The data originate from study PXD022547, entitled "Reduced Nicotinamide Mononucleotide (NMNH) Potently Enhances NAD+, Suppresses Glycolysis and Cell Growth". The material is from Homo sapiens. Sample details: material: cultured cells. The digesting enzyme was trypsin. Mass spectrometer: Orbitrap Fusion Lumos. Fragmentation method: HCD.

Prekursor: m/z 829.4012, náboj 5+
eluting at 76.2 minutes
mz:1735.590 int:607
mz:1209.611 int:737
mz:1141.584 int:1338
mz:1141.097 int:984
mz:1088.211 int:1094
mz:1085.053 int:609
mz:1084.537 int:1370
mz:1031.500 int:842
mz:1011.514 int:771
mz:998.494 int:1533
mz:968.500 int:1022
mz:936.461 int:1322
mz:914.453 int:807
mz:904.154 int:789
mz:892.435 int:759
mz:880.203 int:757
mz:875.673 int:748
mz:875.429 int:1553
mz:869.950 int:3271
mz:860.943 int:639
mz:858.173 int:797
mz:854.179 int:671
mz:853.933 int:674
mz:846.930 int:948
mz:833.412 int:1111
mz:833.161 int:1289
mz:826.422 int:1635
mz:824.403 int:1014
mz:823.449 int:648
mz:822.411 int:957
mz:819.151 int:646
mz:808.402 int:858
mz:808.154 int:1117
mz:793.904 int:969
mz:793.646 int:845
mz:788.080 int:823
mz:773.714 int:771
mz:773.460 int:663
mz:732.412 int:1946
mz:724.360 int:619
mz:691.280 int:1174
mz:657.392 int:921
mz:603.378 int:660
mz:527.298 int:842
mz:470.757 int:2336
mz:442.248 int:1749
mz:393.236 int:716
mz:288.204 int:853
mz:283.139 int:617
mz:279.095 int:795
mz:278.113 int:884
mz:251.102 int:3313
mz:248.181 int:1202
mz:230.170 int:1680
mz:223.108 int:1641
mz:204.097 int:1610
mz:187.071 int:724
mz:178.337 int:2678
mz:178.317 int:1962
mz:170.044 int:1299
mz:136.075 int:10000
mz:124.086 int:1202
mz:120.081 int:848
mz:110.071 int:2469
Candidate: DYFGAHTYELLAK[TMT6plex]PGQFIHTNWTGHGGTVSSSSYNA, probability 0.60; else anything else, probability 0.40
Ion assignments:
imm. Y: 136.075
a(2): 251.102
b(13)^2: 869.950
imm. H: 110.071
whole tag: 230.170
y(2): 204.097
b(17)^2: 1084.537
b(6): 691.280
b(18)^2: 1141.097
imm. F: 120.081
b(2): 279.095
b(19)^2: 1209.611
y(2)-NH3: 187.071
b(13)-H2O^2: 860.943
int. PGQ: 283.139